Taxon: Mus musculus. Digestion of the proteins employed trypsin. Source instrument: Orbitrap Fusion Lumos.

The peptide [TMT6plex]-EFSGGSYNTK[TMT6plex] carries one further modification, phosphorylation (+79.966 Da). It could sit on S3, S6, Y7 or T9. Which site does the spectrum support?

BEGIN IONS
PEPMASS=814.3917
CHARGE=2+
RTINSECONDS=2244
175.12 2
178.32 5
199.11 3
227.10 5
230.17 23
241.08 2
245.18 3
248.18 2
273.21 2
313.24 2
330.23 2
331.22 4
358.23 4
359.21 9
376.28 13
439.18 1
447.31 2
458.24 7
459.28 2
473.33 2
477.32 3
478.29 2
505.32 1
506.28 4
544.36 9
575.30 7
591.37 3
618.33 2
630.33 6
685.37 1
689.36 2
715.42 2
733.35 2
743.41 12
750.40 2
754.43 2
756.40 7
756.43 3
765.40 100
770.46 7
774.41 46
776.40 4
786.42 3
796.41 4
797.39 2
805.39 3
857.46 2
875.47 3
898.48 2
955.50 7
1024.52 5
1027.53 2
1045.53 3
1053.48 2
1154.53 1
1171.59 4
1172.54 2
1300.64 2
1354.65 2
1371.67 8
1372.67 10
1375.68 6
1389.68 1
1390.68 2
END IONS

S3 is the modified position, so the peptide reads [TMT6plex]-EFS[Phospho]GGSYNTK[TMT6plex]. A modification at S3 accounts for y6 at 898.48 and y7 at 955.50, whereas one at S6 does not. What is seen for y4 at 754.43, y6 at 898.48 and y7 at 955.50 fits S3 and does not fit Y7. Compatible with y2 at 477.32, y3 at 591.37 and y7 at 955.50: S3. Not compatible: T9.

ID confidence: 99%
Matched peaks:
765.40,p-H3PO4 2+
230.17,whole tag
376.28,y1
359.21,b1
575.30,b3-H3PO4
955.50,y7
1024.52,y8-H3PO4
1171.59,y9-H3PO4
506.28,b2
331.22,a1
477.32,y2
805.39,p-H2O 2+
591.37,y3
1053.48,b8-H3PO4
478.29,a2
754.43,y4
898.48,y6
1154.53,b9-H3PO4